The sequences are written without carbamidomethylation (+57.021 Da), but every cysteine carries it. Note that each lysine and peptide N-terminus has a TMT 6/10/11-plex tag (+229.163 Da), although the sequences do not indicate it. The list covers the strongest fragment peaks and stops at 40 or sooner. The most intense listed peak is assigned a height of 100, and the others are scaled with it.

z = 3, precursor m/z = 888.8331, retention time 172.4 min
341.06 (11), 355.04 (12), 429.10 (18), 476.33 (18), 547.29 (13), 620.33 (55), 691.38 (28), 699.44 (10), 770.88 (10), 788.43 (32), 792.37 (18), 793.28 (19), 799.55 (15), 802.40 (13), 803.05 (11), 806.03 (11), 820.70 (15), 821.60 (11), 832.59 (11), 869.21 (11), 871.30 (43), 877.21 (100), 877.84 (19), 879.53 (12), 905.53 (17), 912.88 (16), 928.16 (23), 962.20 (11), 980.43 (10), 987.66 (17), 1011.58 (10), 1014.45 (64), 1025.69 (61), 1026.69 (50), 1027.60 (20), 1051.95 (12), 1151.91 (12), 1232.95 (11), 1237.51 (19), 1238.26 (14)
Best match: LIETLLLPVYQCSLTAGSTSLR (0.90)
PTMs: only the fixed ones; Chemical formula: C116[13C]4H203N28[15N]O36S; Mass error: +0.1 ppm; Explained intensity: 49%; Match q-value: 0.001; Protein: HECT-type E3 ubiquitin transferase (PAPYR_6390, A0ABQ8UFD8); Species: Paratrimastix pyriformis; Neutral mass: 2663.477 Da; Stretches of unproven order: L1-L5, P8-S13, T19-R22
Annotation:
| m/z | ion |
|---|---|
| 877.21 | y16++ |
| 1025.69 | b7+ |
| 620.33 | y6+ |
| 1026.69 | b7+ iso1 |
| 691.38 | y7+ |
| 928.16 | b14-H2O++ |
| 792.37 | y8+ |
| 476.33 | y4+ |
| 987.66 | b15++ |
| 905.53 | y9+ |
| 820.70 | y15++ |
| 799.55 | b5+ |
| 1051.95 | b17++ |

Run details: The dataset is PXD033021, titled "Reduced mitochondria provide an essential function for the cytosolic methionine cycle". Organism(s): Paratrimastix pyriformis. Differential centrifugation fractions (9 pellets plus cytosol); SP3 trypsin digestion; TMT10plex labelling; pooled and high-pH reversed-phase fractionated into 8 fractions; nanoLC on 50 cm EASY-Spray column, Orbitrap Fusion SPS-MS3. Sample details: material: cells; tmt channels: differential centrifugation subcellular fractions (LOPIT). The proteins underwent trypsin digestion. Fragmentation was carried out by CID, with Orbitrap Fusion as the instrument. MS2 resolution: low (0.5 m/z tolerance).